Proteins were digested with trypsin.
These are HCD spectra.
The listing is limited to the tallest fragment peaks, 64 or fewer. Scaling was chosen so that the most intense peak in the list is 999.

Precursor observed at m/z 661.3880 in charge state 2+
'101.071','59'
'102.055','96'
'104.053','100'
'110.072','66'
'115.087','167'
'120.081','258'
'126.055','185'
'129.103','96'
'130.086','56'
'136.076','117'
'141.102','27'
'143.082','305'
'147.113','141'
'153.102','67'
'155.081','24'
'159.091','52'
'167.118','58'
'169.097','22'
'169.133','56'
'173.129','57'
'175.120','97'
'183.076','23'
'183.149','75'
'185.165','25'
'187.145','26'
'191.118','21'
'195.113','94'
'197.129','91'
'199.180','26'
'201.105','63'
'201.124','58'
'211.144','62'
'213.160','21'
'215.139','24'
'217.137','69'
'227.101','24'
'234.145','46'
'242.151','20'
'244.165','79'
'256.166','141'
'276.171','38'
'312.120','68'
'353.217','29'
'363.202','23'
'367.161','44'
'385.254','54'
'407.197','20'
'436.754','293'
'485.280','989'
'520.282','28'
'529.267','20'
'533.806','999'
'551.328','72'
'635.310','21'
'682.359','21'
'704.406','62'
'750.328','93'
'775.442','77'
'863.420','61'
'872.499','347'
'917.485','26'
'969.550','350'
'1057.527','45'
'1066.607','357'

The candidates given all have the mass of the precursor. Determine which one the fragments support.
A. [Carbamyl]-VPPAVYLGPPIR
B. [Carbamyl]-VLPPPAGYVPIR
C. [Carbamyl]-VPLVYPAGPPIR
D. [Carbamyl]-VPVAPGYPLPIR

Answer: B, [Carbamyl]-VLPPPAGYVPIR. Matched b and y ions by option: 3 for A, 13 for B, 6 for C and 3 for D.

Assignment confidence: confident, 99%
Ion assignments:
  175.12 y1
  385.25 y3
  704.41 y6
  775.44 y7
  872.50 y8
  436.75 y8^2
  969.55 y9
  485.28 y9^2
  1066.61 y10
  533.81 y10^2
  143.08 b1
  256.17 b2
  353.22 b3
  115.09 a1
  141.10 internal-PA-CO
  167.12 internal-PP-CO
  169.10 internal-PA
  169.13 internal-VP-CO
  183.15 internal-LP-CO
  195.11 internal-PP
  197.13 internal-VP
  211.14 internal-LP
  363.20 internal-PPPA
  136.08 imm(Y)